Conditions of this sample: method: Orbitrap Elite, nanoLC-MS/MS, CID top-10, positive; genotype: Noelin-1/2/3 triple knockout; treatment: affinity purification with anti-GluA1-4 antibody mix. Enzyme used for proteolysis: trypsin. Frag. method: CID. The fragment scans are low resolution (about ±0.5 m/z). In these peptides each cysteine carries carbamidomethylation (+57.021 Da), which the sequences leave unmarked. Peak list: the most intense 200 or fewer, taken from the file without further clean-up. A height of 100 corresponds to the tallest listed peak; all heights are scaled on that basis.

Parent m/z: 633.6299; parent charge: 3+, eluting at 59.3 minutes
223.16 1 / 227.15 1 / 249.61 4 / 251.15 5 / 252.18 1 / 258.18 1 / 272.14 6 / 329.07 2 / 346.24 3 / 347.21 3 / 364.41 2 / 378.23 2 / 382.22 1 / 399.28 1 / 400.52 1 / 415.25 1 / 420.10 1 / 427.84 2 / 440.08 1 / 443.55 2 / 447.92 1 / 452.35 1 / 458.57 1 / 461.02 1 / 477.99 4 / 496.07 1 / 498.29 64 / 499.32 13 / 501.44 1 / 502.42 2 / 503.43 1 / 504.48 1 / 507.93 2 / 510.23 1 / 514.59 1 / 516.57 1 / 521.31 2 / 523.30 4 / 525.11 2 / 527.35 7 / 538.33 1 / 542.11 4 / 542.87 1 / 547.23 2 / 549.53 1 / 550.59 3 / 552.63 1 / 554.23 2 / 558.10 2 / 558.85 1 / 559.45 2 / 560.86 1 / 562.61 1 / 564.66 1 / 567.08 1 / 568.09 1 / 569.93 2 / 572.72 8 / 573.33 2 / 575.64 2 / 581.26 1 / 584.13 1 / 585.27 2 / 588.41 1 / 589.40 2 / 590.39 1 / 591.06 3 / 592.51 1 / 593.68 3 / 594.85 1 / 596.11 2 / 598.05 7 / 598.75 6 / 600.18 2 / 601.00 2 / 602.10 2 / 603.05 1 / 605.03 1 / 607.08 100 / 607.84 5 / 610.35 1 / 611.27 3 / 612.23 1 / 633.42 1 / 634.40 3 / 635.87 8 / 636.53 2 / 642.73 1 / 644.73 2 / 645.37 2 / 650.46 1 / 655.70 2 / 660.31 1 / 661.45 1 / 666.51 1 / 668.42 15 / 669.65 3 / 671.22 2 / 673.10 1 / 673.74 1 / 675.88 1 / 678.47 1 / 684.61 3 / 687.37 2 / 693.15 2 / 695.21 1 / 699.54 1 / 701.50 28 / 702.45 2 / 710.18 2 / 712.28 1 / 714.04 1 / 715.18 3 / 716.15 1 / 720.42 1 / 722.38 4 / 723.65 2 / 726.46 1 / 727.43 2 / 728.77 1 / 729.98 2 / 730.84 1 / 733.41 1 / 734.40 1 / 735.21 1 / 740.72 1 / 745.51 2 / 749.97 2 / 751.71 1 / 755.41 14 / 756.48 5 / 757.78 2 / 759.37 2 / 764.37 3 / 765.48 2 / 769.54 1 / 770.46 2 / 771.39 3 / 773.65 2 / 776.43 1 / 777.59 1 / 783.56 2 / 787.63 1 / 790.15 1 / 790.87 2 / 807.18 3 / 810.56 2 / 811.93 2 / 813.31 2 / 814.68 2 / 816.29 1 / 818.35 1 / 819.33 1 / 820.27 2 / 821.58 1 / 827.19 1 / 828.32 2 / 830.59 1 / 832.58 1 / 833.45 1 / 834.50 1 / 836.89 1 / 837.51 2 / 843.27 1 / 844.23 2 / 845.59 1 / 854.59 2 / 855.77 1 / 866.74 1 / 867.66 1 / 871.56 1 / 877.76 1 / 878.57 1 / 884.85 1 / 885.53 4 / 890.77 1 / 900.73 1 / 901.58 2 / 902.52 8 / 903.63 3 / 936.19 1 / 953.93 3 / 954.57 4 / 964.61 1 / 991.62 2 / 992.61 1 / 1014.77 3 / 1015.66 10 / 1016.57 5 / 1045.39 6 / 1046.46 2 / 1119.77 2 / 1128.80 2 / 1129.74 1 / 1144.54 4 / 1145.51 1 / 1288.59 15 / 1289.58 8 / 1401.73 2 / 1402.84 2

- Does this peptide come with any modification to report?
  None to report.

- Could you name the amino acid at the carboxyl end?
  The residue is arginine (R).

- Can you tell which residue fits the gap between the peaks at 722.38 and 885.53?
  The residue matching the gap of 163.15 is tyrosine (Y), residue mass 163.06.

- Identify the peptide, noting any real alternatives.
  ILGDCYYCVSGLPEPR
Reliability: very high

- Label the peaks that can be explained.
  y(2) 272.14
y(8)^2 427.84
y(4) 498.29
y(4)+i 499.32
b(8)^2 523.30
y(10)^2 589.40
b(10)-18^2 607.08
y(6) 668.42
b(12)^2 701.50
b(6) 722.38
y(7) 755.41
y(7)+i 756.48
b(7) 885.53
b(8) 1045.39
b(8)+i 1046.46
b(9) 1144.54
b(9)+i 1145.51
b(11) 1288.59
b(11)+i 1289.58
b(12) 1401.73
b(12)+i 1402.84